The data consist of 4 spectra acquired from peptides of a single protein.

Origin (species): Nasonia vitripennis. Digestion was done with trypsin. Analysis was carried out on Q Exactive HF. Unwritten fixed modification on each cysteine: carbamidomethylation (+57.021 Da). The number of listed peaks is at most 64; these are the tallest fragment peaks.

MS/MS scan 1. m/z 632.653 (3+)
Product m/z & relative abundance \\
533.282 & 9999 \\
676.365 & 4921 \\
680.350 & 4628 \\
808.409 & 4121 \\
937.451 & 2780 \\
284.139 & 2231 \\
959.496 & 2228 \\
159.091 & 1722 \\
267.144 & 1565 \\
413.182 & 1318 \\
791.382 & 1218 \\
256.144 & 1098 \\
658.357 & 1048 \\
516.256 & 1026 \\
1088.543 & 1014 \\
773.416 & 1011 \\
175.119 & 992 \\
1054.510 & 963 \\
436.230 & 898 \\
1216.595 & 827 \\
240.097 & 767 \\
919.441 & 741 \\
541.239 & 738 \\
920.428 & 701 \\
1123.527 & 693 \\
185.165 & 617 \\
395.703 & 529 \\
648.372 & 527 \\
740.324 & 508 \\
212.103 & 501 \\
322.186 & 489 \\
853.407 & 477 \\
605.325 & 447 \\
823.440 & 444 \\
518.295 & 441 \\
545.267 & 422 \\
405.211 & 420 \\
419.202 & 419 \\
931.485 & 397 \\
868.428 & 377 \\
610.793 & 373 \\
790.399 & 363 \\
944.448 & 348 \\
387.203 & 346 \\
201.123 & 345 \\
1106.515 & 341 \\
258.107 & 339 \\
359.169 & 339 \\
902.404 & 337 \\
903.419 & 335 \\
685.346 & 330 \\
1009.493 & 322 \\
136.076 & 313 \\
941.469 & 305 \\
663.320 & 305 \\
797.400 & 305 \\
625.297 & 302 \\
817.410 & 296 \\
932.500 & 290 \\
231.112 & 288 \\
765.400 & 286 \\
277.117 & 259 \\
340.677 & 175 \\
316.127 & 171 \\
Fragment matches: 175.119 is y(1) | 322.186 is y(2) | 436.230 is y(3) | 533.282 is y(4) | 267.144 is y(4)^2 | 680.350 is y(5) | 340.677 is y(5)^2 | 808.409 is y(6) | 937.451 is y(7) | 1123.527 is y(8) | 610.793 is y(9)^2 | 405.211 is b(3) | 518.295 is b(4) | 605.325 is b(5) | 676.365 is b(6) | 773.416 is b(7) | 959.496 is b(8) | 1088.543 is b(9) | 1216.595 is b(10) | 419.202 is y(3)-17 | 516.256 is y(4)-17 | 663.320 is y(5)-17 | 791.382 is y(6)-17 | 919.441 is y(7)-18 | 920.428 is y(7)-17 | 387.203 is b(3)-18 | 658.357 is b(6)-18 | 648.372 is a(6) | 201.123 is LS internal | 212.103 is PN internal | 240.097 is EQ-18 internal | 256.144 is PW-28 internal | 258.107 is EQ internal | 277.117 is FE internal | 284.139 is PW internal | 316.127 is WE internal | 359.169 is FPN internal | 413.182 is PWE internal | 541.239 is PWEQ internal | 159.091 is imm W
First choice: KFELSAPWEQFPNFR, confident
Another precursor seems to contribute: ALDKEQMAGVLDAMFEK, 3+, precursor 632.65. Ions: 625.297 is y(5) | 685.346 is b(6) | 740.324 is y(6) | 853.407 is y(7) | 944.448 is b(9) | 1009.493 is y(9)

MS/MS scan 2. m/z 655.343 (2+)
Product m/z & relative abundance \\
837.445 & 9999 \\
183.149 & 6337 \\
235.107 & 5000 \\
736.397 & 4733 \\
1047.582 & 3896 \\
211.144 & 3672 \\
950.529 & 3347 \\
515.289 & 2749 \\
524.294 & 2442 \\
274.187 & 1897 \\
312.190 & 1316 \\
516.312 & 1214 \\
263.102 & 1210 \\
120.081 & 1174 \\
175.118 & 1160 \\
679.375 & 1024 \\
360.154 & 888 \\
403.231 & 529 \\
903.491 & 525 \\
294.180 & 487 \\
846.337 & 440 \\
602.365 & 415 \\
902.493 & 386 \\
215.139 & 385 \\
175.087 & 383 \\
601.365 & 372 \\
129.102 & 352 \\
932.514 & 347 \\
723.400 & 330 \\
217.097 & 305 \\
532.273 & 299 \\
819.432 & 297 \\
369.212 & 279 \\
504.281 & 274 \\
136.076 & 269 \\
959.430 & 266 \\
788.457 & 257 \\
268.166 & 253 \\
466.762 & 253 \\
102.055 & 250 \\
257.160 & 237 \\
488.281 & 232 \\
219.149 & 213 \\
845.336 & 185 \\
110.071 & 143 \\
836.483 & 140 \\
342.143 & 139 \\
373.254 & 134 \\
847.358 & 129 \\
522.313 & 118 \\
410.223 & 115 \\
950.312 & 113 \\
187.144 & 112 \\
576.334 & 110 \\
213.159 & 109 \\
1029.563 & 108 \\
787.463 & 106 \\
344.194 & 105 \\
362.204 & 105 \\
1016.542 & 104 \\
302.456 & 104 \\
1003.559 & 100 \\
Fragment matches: 175.118 is y(1) | 274.187 is y(2) | 403.231 is y(3) | 516.312 is y(4) | 679.375 is y(5) | 736.397 is y(6) | 837.445 is y(7) | 950.529 is y(8) | 1047.582 is y(9) | 524.294 is y(9)^2 | 263.102 is b(2) | 360.154 is b(3) | 257.160 is y(2)-17 | 819.432 is y(7)-18 | 410.223 is y(7)-18^2 | 932.514 is y(8)-18 | 466.762 is y(8)-18^2 | 1029.563 is y(9)-18 | 515.289 is y(9)-18^2 | 342.143 is b(3)-18 | 235.107 is a(2) | 183.149 is PL-28 internal | 187.144 is LT-28 internal | 211.144 is PL internal | 215.139 is LT internal | 294.180 is PLT-18 internal | 312.190 is PLT internal | 369.212 is PLTG internal | 532.273 is PLTGY internal | 102.055 is imm E | 120.081 is imm F | 136.076 is imm Y
First choice: DFPLTGYIEVR, confident

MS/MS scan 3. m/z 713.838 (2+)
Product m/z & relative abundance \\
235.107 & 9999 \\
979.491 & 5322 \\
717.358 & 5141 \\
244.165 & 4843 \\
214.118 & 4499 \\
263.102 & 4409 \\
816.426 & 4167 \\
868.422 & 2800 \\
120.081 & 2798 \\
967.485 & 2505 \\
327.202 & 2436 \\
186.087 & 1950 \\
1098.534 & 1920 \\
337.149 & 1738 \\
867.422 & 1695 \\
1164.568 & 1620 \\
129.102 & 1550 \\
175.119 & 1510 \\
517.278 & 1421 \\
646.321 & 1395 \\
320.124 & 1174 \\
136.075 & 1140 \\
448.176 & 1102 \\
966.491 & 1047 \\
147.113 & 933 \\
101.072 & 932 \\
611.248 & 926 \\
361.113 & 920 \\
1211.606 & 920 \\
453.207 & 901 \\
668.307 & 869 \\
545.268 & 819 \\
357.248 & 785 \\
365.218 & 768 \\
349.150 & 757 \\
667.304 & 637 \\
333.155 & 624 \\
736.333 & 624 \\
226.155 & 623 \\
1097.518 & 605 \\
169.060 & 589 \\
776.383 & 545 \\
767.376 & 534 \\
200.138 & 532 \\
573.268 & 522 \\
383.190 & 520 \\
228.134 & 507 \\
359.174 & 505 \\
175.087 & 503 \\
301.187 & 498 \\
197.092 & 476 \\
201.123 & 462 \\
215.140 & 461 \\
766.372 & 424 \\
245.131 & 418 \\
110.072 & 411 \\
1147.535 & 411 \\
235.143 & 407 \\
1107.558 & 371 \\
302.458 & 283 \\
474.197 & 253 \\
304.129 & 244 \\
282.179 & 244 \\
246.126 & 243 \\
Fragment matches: 147.113 is y(1) | 244.165 is y(2) | 357.248 is y(3) | 517.278 is y(4) | 646.321 is y(5) | 717.358 is y(6) | 816.426 is y(7) | 979.491 is y(8) | 1107.558 is y(9) | 1164.568 is y(10) | 263.102 is b(2) | 320.124 is b(3) | 611.248 is b(5) | 129.102 is y(1)-18 | 226.155 is y(2)-18 | 545.268 is y(9)-18^2 | 1147.535 is y(10)-17 | 235.107 is a(2) | 186.087 is GQ internal | 333.155 is FGQ internal | 349.150 is GQY internal | 474.197 is AECL internal | 101.072 is imm Q | 120.081 is imm F | 136.075 is imm Y
First choice: DFGQYVAECLPK, confident
Another precursor seems to contribute: VNLMVTVVDYDR, 2+, precursor 712.37. Ions: 175.119 is y(1) | 214.118 is b(2) | 327.202 is b(3) | 453.207 is y(3) | 667.304 is y(5) | 766.372 is y(6) | 867.422 is y(7) | 966.491 is y(8)

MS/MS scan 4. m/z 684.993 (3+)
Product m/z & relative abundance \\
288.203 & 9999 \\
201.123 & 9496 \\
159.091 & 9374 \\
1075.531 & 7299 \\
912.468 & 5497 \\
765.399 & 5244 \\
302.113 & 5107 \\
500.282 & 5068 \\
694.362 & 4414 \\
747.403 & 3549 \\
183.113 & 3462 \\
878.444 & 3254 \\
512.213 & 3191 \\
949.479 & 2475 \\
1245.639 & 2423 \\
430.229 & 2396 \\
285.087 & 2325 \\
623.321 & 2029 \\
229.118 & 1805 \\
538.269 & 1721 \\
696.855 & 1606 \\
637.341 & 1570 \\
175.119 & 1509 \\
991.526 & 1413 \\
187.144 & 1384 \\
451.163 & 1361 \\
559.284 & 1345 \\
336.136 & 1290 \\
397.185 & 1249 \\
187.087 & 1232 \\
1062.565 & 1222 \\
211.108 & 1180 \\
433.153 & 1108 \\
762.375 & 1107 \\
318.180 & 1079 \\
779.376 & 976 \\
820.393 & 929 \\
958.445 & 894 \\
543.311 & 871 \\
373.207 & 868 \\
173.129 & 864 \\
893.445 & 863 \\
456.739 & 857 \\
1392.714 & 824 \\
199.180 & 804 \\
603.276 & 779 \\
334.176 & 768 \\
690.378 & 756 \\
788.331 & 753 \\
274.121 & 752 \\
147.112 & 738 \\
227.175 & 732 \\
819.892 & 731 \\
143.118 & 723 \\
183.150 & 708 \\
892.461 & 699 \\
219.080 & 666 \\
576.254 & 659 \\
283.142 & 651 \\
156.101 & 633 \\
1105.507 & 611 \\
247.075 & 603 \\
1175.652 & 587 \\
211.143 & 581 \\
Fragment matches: 175.119 is y(1) | 288.203 is y(2) | 500.282 is y(4) | 637.341 is y(5) | 694.362 is y(6) | 765.399 is y(7) | 912.468 is y(8) | 456.739 is y(8)^2 | 1075.531 is y(9) | 538.269 is y(9)^2 | 1245.639 is y(11) | 623.321 is y(11)^2 | 1392.714 is y(12) | 696.855 is y(12)^2 | 762.375 is y(13)^2 | 819.892 is y(14)^2 | 229.118 is b(2) | 211.108 is b(2)-18 | 397.185 is b(3)-18 | 512.213 is b(4)-18 | 201.123 is a(2) | 219.080 is DM-28 internal | 247.075 is DM internal | 274.121 is WD-28 internal | 302.113 is WD internal | 318.180 is FGI internal | 334.176 is GIY internal | 336.136 is MFG internal | 433.153 is WDM internal | 451.163 is DMFG internal | 159.091 is imm W | 820.393 is y(14)^2 isotope
First choice: EVWDMFGIYFAGHPDLR, confident

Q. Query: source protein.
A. NADH dehydrogenase [ubiquinone] iron-sulfur protein 3, mitochondrial (100121574, A0A7M6UP25).

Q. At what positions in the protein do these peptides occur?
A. DFGQYVAECLPK (63-74), EVWDMFGIYFAGHPDLR (172-188), DFPLTGYIEVR (204-214), KFELSAPWEQFPNFR (235-249).

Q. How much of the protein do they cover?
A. That is 55 of 264 residues, so 21%.